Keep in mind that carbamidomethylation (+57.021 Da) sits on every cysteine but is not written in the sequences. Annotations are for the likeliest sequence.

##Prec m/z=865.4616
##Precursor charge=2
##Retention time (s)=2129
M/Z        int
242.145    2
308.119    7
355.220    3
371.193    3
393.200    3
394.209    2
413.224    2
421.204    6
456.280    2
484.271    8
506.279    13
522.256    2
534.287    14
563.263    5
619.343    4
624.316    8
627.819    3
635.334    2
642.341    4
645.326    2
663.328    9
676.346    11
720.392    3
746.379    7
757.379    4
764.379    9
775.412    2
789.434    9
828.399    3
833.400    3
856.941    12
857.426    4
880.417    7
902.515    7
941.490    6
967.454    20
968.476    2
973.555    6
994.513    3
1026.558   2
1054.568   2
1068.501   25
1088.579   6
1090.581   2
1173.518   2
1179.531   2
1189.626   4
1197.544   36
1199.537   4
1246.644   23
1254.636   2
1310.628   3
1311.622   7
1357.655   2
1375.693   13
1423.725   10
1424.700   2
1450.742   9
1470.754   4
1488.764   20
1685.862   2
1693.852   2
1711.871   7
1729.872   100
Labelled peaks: 563.263 is y5 | 676.346 is y6 | 789.434 is y7 | 902.515 is y8 | 973.555 is y9 | 1088.579 is y10 | 1189.626 is y11 | 1246.644 is y12 | 1375.693 is y13 | 1488.764 is y14 | 242.145 is b3 | 484.271 is b5 | 642.341 is b7 | 757.379 is b8 | 828.399 is b9 | 941.490 is b10 | 1054.568 is b11 | 1357.655 is y13-H2O | 1470.754 is y14-H2O | 456.280 is a5 | 856.941 is precursor-NH3 2+
Assignment: AGIIEGTDALLLEESAK (99%)
Theoretical neutral mass: 1728.9145 Da
Bond coverage: 10 of 16
Protein match: Protein HIR (PDIGIT_LOCUS945, A0A9W4U5A3)
Residues: 395-411
Taxon: Periconia digitata
Residues the ladder does not order: A1-I3, E13-K17

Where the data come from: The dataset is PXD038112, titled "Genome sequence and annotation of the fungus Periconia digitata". organism=Periconia digitata. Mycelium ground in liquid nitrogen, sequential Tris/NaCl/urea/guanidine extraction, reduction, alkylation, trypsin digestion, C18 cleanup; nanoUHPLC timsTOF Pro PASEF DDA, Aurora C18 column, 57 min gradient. Sample details: strain: Y3 (CNCM I-4278); material: mycelium. Protease: trypsin. The experiment used timsTOF Pro as its mass spectrometer.